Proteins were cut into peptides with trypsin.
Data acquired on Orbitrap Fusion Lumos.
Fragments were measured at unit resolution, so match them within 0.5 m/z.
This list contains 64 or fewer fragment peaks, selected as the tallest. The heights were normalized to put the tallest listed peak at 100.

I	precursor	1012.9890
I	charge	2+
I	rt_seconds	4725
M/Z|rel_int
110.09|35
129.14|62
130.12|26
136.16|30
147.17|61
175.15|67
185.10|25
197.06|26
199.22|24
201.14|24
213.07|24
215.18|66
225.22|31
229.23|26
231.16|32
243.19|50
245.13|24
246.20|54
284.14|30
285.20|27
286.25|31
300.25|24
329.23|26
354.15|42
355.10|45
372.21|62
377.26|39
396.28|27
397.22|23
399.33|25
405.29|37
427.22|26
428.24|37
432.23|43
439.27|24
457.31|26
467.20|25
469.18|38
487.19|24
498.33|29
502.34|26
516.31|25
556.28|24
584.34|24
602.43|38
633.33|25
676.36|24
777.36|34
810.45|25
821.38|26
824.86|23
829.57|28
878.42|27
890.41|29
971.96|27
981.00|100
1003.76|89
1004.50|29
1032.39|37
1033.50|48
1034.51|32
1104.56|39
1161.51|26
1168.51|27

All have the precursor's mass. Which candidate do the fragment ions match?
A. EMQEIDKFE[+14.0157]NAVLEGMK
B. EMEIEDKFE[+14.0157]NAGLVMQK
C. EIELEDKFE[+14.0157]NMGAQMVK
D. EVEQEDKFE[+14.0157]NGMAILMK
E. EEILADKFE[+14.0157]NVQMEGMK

C
Ion matches (b and y): 4 for A, 4 for B, 14 for C, 4 for D and 5 for E.

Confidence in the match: very likely
Fragment annotation:
- 1003.76: prec-H2O²⁺
- 215.18: a2
- 372.21: b3
- 129.14: y1-H2O
- 147.17: y1
- 246.20: y2
- 243.19: b2
- 354.15: b3-H2O
- 377.26: y3
- 225.22: b2-H2O
- 890.41: b15²⁺
- 1168.51: y10
- 878.42: y8
- 457.31: a4
- 229.23: y2-NH3
- 633.33: y6
- 467.20: b4-H2O